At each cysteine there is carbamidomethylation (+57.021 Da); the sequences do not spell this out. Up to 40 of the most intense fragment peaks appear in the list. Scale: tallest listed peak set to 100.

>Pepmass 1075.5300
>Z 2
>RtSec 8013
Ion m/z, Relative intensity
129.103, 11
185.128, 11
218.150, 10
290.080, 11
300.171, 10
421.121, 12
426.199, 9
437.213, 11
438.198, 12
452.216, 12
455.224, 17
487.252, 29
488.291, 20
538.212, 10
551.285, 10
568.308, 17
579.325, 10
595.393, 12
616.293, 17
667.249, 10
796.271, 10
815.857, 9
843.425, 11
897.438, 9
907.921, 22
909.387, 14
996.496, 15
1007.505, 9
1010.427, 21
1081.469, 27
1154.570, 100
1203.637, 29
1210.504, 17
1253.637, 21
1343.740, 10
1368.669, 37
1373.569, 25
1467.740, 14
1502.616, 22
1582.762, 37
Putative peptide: ISGPNVDVDVPDVNIEGPDAK
Confidence: very likely
Mods: none
Matched intensity: 50%
Cleavages seen: 9 of 20
Protein match: Neuroblast differentiation-associated protein AHNAK (AHNAK, Q09666)
Neutral mass: 2149.045 Da
Order not shown by the fragments: I1-V6, P11-V13, N14-I15, G17-D19, A20-K21
Fragment matches: 1154.57 y11; 1368.67 y13; 1582.76 y15; 487.25 y5; 1253.64 y12; 568.31 b6; 616.29 y6; 996.50 b10; 1467.74 y14; 452.22 b5-NH3; 129.10 y1-H2O; 843.43 y8; 218.15 y2; 551.29 b6-NH3; 426.20 internal PNVD; 897.44 b9

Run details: Species sampled: Homo sapiens. The method of fragmentation was HCD.